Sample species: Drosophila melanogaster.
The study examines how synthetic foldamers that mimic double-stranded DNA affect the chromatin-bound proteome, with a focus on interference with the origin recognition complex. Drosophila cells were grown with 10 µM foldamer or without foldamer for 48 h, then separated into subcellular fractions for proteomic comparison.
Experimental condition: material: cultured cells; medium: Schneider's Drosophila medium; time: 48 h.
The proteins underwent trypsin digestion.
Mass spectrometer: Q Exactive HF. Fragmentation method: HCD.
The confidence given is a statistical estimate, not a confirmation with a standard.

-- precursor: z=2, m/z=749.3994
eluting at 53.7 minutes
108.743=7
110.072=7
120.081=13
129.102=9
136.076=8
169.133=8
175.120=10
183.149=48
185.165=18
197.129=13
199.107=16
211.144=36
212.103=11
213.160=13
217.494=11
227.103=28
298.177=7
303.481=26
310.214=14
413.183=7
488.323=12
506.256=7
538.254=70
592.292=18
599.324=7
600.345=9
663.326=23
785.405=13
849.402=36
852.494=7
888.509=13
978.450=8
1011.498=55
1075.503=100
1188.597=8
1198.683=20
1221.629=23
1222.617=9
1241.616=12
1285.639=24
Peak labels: int VP-CO = 169.13, y1+ = 175.12, int PL-CO = 183.15, a2+ = 185.17, int VP = 197.13, int PE-CO = 199.11, int PL = 211.14, b2+ = 213.16, int PE = 227.10, b3+ = 310.21, int PEW = 413.18, y10-CH4SO++ = 506.26, y10++ = 538.25, y6+ = 592.29, y7-CH4SO+ = 599.32, y7+ = 663.33, y8-CH4SO+ = 785.41, y8+ = 849.40, b8-H2O+ = 888.51, y9+ = 978.45, y10-CH4SO+ = 1011.50, y10+ = 1075.50, y11+ = 1188.60, y12+ = 1285.64
Call: LVPLPEWAGM[Oxidation]GGVR (99%)
Molecular formula: C68H108N18O18S | Error: +2.2 ppm | Neutral mass: 1496.784 Da | Stretches of unproven order: L1-V2, G9-V13